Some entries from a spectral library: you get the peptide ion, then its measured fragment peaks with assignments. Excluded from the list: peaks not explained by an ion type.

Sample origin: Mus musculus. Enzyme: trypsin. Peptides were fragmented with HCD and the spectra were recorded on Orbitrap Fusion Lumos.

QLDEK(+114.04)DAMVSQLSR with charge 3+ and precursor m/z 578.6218
175.119 ... 8 "y1"
214.153 ... 8 "a2"
262.151 ... 8 "y2"
375.234 ... 13 "y3"
429.207 ... 6 "int K(+114.04)DA"
468.215 ... 7 "b4-H2O"
503.293 ... 20 "y4"
560.251 ... 5 "int K(+114.04)DAM"
573.293 ... 5 "y5-NH3"
590.327 ... 100 "y5"
689.394 ... 61 "y6"
820.432 ... 18 "y7"
826.362 ... 9 "b6-NH3"
891.472 ... 8 "y8"
896.410 ... 7 "b7-H2O"
897.398 ... 11 "b7-NH3"
1006.490 ... 9 "y9"
1027.447 ... 7 "b8-H2O"
1028.442 ... 12 "b8-NH3"
1045.477 ... 5 "b8"
Match confidence: 99%

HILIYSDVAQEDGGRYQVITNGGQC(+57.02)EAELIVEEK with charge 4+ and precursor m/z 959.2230
223.155 ... 54 "a2"
251.150 ... 60 "b2"
258.145 ... 18 "y2-H2O"
276.155 ... 24 "y2"
346.222 ... 30 "b3-H2O"
364.235 ... 33 "b3"
387.186 ... 31 "y3-H2O"
405.197 ... 33 "y3"
477.317 ... 43 "b4"
504.266 ... 85 "y4"
617.350 ... 39 "y5"
640.380 ... 24 "b5"
730.435 ... 38 "y6"
842.444 ... 63 "b7"
859.472 ... 41 "y7"
930.511 ... 67 "y8"
941.507 ... 39 "b8"
973.473 ... 73 "b17++"
1012.541 ... 28 "b9"
1023.001 ... 100 "b18++"
1059.556 ... 45 "y9"
1079.539 ... 60 "b19++"
1121.560 ... 14 "b20-NH3++"
1130.067 ... 19 "b20++"
1187.104 ... 16 "b21++"
1219.579 ... 71 "y10"
1347.645 ... 20 "y11"
1404.668 ... 16 "y12"
1461.687 ... 22 "y13"
1676.767 ... 15 "y15"
Match confidence: 99%